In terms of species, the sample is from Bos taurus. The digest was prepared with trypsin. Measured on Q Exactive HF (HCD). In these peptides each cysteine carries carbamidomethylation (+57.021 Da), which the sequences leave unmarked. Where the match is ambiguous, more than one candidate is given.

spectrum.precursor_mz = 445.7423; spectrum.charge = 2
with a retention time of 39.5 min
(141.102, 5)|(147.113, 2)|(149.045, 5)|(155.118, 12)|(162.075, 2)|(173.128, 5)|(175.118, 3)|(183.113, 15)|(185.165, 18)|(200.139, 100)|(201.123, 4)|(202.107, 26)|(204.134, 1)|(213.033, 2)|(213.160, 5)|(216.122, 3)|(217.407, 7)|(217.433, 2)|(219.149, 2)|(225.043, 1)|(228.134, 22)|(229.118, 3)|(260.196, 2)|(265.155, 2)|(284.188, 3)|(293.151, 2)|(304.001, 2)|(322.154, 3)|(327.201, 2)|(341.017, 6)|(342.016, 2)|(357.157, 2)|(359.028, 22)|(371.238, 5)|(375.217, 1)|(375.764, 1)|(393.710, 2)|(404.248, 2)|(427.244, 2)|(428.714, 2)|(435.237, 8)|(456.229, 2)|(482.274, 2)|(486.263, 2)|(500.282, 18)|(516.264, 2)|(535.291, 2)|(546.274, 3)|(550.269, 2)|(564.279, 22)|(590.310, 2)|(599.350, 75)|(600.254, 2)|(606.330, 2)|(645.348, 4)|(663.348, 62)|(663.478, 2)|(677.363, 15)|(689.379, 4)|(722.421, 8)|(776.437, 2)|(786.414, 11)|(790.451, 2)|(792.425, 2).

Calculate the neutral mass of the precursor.
Using (m/z − 1.00728) × 2, the mass is 889.470 Da.

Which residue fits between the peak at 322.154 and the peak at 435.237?
Peak-to-peak difference 113.083; matches leucine or isoleucine (L/I), residue mass 113.084.

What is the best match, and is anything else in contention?
NIVELM(ox)R (secure, 99%)

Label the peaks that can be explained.
175.12 y1; 185.17 int(IV-CO); 200.14 a2; 201.12 int(VE-CO); 213.16 int(IV); 228.13 b2; 229.12 int(VE); 322.15 y2; 327.20 b3; 371.24 y3-CH4SO; 435.24 y3; 500.28 y4-CH4SO; 546.27 y4-H2O; 564.28 y4; 599.35 y5-CH4SO; 663.35 y5; 776.44 y6

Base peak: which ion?
Ion a2 is the peak at m/z 200.139: the first 2 residues (NI), charge 1+, minus CO.

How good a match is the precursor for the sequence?
The calculated m/z is 445.7418, so the error is +1.0 ppm.